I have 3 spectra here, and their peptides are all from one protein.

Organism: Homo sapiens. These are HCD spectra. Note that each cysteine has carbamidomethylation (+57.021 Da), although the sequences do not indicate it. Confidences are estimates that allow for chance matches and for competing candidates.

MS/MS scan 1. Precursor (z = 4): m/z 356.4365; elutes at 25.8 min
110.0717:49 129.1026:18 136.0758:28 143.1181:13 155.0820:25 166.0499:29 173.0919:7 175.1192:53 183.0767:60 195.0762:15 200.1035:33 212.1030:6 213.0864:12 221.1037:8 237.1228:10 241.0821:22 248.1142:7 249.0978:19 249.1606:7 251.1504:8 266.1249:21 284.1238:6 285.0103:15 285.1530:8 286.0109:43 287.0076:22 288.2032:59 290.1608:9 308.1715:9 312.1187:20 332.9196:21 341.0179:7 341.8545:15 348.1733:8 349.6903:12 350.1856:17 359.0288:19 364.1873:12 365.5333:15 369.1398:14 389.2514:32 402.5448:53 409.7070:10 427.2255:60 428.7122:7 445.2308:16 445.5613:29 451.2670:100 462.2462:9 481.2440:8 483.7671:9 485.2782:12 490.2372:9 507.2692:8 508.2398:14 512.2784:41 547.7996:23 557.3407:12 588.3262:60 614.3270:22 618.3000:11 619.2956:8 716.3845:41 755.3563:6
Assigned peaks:
175.1192	y1
288.2032	y2
451.2670	y3
588.3262	y4
716.3845	y5
427.2255	y6²⁺
285.1530	y6³⁺
483.7671	y7²⁺
512.2784	y8²⁺
341.8545	y8³⁺
547.7996	y9²⁺
365.5333	y9³⁺
200.1035	b2
350.1856	y5-NH3²⁺
183.0767	b2-NH3
312.1187	b3-NH3
251.1504	internal LH
266.1249	internal HQ
308.1715	internal GLH
110.0717	H immonium
136.0758	Y immonium
Leading candidate: AQEAGLHQHYIR
Probability correct: 99%
Also possible: none

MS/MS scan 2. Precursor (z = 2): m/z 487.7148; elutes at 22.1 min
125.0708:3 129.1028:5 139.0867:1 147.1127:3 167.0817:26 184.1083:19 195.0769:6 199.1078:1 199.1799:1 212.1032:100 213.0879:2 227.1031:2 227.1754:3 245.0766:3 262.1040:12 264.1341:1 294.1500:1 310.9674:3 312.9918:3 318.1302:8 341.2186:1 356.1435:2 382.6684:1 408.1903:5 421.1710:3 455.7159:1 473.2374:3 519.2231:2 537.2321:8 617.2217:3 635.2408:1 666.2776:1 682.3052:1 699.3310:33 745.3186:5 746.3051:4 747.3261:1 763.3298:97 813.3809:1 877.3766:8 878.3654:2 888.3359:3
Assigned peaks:
147.1127	y1
294.1500	y2
408.1903	y3
537.2321	y4
666.2776	y5
763.3298	y6
877.3766	y7
212.1032	b2
129.1028	y1-H2O
473.2374	y4-CH4SO
519.2231	y4-H2O
699.3310	y6-CH4SO
745.3186	y6-H2O
746.3051	y6-NH3
195.0769	b2-NH3
421.1710	b4-NH3
184.1083	a2
455.7159	parent-CH4SO²⁺
199.1078	internal PE-CO
227.1031	internal PE
356.1435	internal PEE
617.2217	internal PEENM(+15.99)
Leading candidate: PNPEENM(+15.99)K
Probability correct: 99%
Also possible: none

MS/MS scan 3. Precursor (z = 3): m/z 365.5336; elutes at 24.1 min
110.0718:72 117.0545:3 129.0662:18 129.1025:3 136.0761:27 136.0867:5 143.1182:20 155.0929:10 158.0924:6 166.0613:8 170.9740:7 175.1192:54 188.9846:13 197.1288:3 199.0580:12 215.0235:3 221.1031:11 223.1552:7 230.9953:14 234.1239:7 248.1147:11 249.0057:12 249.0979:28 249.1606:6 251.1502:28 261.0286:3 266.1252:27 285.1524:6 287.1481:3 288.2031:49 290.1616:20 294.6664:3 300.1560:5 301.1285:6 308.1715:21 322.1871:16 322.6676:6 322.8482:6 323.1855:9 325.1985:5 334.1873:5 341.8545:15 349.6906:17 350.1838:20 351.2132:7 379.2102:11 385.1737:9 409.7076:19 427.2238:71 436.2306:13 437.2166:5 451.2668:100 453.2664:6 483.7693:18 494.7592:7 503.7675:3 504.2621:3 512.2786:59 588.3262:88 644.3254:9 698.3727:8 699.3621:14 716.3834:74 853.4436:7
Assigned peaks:
175.1192	y1
288.2031	y2
451.2668	y3
588.3262	y4
294.6664	y4²⁺
716.3834	y5
853.4436	y6
427.2238	y6²⁺
285.1524	y6³⁺
483.7693	y7²⁺
322.8482	y7³⁺
512.2786	y8²⁺
341.8545	y8³⁺
129.0662	b2
379.2102	b4
644.3254	b6
322.6676	b6²⁺
158.0924	y1-NH3
699.3621	y5-NH3
350.1838	y5-NH3²⁺
503.7675	y8-NH3²⁺
351.2132	a4
223.1552	internal LH-CO
251.1502	internal LH
266.1252	internal HQ
301.1285	internal HY
308.1715	internal GLH
436.2306	internal GLHQ
110.0718	H immonium
136.0761	Y immonium
Leading candidate: AGLHQHYIR
Probability correct: 99%
Also possible: none

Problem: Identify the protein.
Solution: Zinc finger protein 576 (ZNF576, Q9H609).

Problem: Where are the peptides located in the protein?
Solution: PNPEENMK (4-11), AQEAGLHQHYIR (153-164), AGLHQHYIR (156-164).

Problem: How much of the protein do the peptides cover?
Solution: The covered part amounts to 20 of 170 residues (12%).